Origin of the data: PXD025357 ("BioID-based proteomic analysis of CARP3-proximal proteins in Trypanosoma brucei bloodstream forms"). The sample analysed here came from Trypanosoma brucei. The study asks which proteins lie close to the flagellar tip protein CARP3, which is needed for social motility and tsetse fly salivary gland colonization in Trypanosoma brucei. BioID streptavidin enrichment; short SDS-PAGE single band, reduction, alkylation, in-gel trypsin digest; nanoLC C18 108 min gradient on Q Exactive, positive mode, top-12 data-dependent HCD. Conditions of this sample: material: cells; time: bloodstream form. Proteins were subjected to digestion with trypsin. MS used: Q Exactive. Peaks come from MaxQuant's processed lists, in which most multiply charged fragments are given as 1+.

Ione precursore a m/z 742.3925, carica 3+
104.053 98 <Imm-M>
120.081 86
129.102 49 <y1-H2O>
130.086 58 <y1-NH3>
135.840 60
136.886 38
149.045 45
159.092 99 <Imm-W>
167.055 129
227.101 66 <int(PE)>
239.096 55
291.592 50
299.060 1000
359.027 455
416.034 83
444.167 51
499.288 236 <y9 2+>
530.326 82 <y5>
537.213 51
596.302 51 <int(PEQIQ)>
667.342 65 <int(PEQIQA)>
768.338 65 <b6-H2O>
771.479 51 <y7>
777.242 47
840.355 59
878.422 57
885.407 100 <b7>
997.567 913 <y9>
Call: EWEQNVVMLVPEQIQALAK
Probability: 60%
Neutral mass: 2224.156 Da